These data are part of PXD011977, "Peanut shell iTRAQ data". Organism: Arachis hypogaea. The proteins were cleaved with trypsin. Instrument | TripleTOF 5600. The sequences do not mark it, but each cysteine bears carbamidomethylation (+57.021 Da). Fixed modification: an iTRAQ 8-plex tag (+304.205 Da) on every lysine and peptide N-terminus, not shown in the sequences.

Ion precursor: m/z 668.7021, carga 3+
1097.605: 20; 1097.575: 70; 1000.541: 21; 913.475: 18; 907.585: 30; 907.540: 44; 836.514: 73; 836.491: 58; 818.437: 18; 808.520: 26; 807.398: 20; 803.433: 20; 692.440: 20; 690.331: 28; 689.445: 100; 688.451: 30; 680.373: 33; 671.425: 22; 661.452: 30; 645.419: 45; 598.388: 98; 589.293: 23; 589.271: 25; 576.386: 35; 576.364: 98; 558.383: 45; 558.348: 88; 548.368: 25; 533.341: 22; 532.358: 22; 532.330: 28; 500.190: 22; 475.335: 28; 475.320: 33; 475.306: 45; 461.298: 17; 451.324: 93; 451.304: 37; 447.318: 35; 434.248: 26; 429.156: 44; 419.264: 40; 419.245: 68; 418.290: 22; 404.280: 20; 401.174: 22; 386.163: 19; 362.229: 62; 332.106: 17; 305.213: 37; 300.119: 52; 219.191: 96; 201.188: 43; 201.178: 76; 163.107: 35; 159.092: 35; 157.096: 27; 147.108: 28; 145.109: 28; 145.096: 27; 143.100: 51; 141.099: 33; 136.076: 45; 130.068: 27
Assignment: GLTIFAPSDEAFK
Posterior probability: 99%
PTMs: only the fixed ones; Formula: C79[13C]14H146N20[15N]2O26; Mass error: -17.2 ppm; Intensity explained: 42%; Observed mass: 2003.084 Da
Peak assignments: int PSD 300.119, whole tag 305.213, int SDE 332.106, b1 362.229, int PSDE 429.156, a2 447.318, y1 451.324, b2 475.320, a3 548.368, b3-H2O 558.348, b3 576.364, y2 598.388, a4 661.452, b4 689.445, a5 808.520, b5 836.514, b6 907.540, y5 913.475, y6 1000.541, y7 1097.575